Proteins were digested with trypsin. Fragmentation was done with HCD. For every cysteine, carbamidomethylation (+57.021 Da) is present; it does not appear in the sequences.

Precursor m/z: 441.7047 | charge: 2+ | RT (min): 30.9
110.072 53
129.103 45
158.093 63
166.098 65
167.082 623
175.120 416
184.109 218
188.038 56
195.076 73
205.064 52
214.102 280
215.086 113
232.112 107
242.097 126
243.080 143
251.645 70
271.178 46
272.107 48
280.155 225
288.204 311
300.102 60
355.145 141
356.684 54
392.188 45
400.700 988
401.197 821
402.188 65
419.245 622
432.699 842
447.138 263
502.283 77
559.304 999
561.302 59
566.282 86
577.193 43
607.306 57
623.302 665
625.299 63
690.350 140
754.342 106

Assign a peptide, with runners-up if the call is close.
- QMGM(+15.99)MLR 0.99

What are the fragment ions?
158.093 = y1-NH3, 175.120 = y1, 205.064 = int. GM(+15.99), 232.112 = a2, 242.097 = b2-H2O, 243.080 = b2-NH3, 271.178 = y2-NH3, 288.204 = y2, 300.102 = b3-NH3, 419.245 = y3, 432.699 = precursor-H2O^2, 447.138 = b4-NH3, 502.283 = y4-CH4SO, 559.304 = y5-CH4SO, 566.282 = y4, 577.193 = b5-H2O, 623.302 = y5, 754.342 = y6